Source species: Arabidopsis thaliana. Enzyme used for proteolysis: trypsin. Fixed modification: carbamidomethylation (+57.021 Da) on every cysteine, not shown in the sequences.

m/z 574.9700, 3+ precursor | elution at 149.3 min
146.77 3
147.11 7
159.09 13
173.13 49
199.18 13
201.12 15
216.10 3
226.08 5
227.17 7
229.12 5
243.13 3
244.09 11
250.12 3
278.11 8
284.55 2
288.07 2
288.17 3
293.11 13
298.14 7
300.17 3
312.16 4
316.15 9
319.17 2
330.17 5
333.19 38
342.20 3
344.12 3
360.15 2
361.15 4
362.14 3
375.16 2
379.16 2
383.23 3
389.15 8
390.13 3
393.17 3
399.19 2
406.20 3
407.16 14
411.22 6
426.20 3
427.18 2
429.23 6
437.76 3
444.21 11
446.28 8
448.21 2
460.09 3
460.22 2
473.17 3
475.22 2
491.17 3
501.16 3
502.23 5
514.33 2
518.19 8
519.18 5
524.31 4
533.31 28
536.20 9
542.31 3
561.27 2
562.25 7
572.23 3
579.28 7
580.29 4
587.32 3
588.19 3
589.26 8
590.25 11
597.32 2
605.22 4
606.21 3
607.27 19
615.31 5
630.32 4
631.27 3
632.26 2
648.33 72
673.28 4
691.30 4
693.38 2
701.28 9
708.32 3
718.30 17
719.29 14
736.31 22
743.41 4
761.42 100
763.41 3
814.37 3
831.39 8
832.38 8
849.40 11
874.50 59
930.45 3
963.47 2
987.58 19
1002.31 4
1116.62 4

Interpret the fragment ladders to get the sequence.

The precursor's neutral mass is 1721.888 Da, given m/z 574.9700 and charge 3+.

From the C-terminus, the y series, with water plus one proton (19.018) as its origin:
y1 147.11: +128.09 = K
y2 333.19: +186.08 = W
y3 446.28: +113.09 = L/I
y4 533.31: +87.03 = S
y5 648.33: +115.02 = D
y6 761.42: +113.09 = L/I
y7 874.50: +113.08 = L/I
y8 987.58: +113.08 = L/I
y9 1116.62: +129.04 = E
Delta mass, final y ion to intact peptide (MH+): 606.28 = unidentified residues

b ladder from the N-terminus, baseline proton = 1.007:
b2 201.12: +200.11 = perhaps L/I + S, or T + V (order unknown)
b3 330.17: +129.05 = E
b4 444.21: +114.04 = N
b5 607.27: +163.06 = Y
b6 736.31: +129.04 = E
b7 849.40: +113.09 = L/I

That gives [200.11 Da]ENYELLLDSLWK; these steps do not settle the rest. Any L could be I.

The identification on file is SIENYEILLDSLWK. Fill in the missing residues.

200.11 = SI (calculated 200.116)
Its calculated mass is 1721.888 Da, and the precursor gives 1721.888.

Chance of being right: 0.99
Peak identities: y1 +K at 147.11, y2 +W at 333.19, y3 +L at 446.28, y4 +S at 533.31, y5 +D at 648.33, y6 +L at 761.42, y7 +L at 874.50, y7++ at 437.76, y8 +I at 987.58, y9 +E at 1116.62, b2 +SI at 201.12, b3 +E at 330.17, b4 +N at 444.21, b5 +Y at 607.27, b6 +E at 736.31, b7 +I at 849.40, y5-H2O at 630.32, y6-H2O at 743.41, b3-H2O at 312.16, b4-H2O at 426.20, b4-NH3 at 427.18, b5-H2O at 589.26, b5-NH3 at 590.25, b6-H2O at 718.30, b6-NH3 at 719.29, b7-H2O at 831.39, b7-NH3 at 832.38, a2 at 173.13, a5 at 579.28, a6 at 708.32, int. IL-CO at 199.18, int. EN-CO at 216.10, int. EN-H2O at 226.08, int. IL at 227.17, int. LD at 229.12, int. IE at 243.13, int. EN at 244.09, int. NY-CO at 250.12, int. NY at 278.11, int. YE at 293.11, int. LW at 300.17, int. LLD at 342.20, int. ENY-H2O at 389.15, int. YEI at 406.20, int. ENY at 407.16, int. LLDS at 429.23, int. DSLW at 502.23, int. ENYE at 536.20, imm W at 159.09